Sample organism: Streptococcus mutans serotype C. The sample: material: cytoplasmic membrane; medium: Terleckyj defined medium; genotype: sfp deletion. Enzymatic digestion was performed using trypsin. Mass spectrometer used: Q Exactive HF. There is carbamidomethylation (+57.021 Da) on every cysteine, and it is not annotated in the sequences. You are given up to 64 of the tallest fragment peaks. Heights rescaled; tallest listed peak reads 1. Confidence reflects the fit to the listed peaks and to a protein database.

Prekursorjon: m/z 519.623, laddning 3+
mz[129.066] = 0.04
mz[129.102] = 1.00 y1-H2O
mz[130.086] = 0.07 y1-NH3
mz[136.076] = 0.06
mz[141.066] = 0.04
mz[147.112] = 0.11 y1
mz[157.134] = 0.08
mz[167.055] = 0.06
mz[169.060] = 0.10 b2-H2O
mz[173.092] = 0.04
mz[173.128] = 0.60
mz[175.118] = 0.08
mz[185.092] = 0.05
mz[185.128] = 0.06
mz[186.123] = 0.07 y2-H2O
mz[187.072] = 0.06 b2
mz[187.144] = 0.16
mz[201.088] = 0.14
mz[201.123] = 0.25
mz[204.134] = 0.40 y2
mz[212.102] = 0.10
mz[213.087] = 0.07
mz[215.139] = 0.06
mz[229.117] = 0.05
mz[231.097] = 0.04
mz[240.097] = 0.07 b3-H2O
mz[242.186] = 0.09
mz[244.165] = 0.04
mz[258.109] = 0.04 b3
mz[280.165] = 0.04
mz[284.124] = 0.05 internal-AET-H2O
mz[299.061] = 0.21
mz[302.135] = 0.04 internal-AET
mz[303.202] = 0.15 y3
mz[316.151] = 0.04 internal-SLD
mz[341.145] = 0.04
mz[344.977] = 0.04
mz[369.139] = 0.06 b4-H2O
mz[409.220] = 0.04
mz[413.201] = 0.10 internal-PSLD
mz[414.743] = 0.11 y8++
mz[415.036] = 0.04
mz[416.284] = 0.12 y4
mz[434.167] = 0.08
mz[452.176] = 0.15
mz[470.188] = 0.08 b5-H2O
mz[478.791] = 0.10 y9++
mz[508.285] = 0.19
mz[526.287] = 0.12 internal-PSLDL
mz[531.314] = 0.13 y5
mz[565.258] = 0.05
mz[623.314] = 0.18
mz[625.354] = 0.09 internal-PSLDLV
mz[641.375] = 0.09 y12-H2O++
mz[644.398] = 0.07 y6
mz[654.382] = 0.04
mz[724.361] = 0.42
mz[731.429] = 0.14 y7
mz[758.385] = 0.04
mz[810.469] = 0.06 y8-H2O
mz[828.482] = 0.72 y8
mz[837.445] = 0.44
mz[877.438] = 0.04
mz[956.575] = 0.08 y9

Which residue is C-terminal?
K = lysine.

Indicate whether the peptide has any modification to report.
No modifications to list.

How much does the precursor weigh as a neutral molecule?
1555.847 Da, i.e. (m/z − 1.00728) × 3.

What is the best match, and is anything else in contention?
- EGAETLKPSLDLVGK: 0.99
Another precursor seems to contribute: SIITDVYAR, 2+, precursor 519.28. Ions: y1 175.118, b2 201.123, y3 409.220, y4 508.285, y5 623.314, y6 724.361, y7 837.445